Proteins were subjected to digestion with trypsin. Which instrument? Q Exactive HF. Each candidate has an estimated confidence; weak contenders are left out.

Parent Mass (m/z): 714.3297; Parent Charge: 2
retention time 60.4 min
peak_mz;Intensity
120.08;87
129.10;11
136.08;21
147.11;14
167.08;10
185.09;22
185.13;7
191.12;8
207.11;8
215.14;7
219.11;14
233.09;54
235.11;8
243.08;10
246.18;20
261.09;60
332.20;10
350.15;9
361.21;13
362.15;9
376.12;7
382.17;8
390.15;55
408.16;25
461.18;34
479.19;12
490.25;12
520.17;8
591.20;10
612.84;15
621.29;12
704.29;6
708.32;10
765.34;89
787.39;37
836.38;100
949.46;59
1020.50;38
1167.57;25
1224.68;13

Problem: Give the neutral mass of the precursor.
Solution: The m/z less the proton mass (1.00728), all multiplied by 2, is 1426.645 Da.

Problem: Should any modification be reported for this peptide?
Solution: None to report.

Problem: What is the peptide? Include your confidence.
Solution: {"EMFALAGSMEDVK": 0.99}

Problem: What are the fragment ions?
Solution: {"836.38": "y8", "765.34": "y7", "120.08": "immonium F", "261.09": "b2", "949.46": "y9", "390.15": "b3-H2O", "233.09": "a2", "1020.50": "y10", "461.18": "b4-H2O", "1167.57": "y11", "408.16": "b3", "246.18": "y2", "147.11": "y1", "219.11": "int FA", "361.21": "y3", "479.19": "b4", "621.29": "y5", "490.25": "y4", "129.10": "y1-H2O", "243.08": "b2-H2O", "332.20": "int FAL", "708.32": "y6", "350.15": "int MFA", "191.12": "int FA-CO", "376.12": "int MED", "185.13": "int AL"}

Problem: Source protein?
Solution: Guanine nucleotide-binding protein G(I) subunit alpha (LOC116305144, A0A6P8IXW1, Actinia tenebrosa), residues 106 to 118.

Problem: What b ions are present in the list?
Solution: b2, b3 and b4.

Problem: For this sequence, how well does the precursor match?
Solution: Computed m/z 714.3309, giving -1.7 ppm error.

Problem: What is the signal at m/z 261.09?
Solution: The signal at m/z 261.09 is annotated b2: the first 2 residues (EM), charge 1+.